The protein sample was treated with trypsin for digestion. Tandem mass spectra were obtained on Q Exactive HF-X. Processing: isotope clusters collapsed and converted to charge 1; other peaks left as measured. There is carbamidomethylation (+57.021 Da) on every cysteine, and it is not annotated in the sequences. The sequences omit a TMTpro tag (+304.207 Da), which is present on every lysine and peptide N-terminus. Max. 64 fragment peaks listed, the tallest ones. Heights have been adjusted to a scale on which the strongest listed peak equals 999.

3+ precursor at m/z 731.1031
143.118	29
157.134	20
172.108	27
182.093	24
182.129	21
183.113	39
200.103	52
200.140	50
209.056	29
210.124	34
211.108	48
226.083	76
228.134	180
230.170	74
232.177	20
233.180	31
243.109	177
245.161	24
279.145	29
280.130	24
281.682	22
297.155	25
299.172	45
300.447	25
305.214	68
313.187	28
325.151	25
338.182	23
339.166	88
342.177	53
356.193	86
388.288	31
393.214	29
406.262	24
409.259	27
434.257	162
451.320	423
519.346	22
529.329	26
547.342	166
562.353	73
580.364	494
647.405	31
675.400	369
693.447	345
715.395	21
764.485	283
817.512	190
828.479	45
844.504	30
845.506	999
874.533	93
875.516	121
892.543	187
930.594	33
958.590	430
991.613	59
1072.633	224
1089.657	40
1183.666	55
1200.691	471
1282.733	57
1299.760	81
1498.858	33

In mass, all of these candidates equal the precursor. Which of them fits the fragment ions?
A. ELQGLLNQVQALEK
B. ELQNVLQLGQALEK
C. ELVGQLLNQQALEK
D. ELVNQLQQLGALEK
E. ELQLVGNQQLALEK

A, peptide ELQGLLNQVQALEK. Count the b and y ions that match: 15 for A, 10 for B, 9 for C, 7 for D and 8 for E.

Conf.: 99%
Peak labels:
mz,ion
451.320,y1
580.364,y2
693.447,y3
764.485,y4
892.543,y5
991.613,y6
434.257,b1
547.342,b2
675.400,b3
845.506,b5
958.590,b6
1072.633,b7
1200.691,b8
1299.760,b9
1498.858,b11
562.353,y2-H2O
281.682,y2-H2O 2+
874.533,y5-H2O
875.516,y5-NH3
529.329,b2-H2O
715.395,b4-NH3
828.479,b5-NH3
1183.666,b8-NH3
1282.733,b9-NH3
406.262,a1
519.346,a2
647.405,a3
817.512,a5
930.594,a6
172.108,int. QA-CO
200.103,int. QA
200.140,int. LN-CO
228.134,int. LN
243.109,int. NQ
299.172,int. LQG
313.187,int. QAL
342.177,int. NQV
356.193,int. LNQ
305.214,whole tag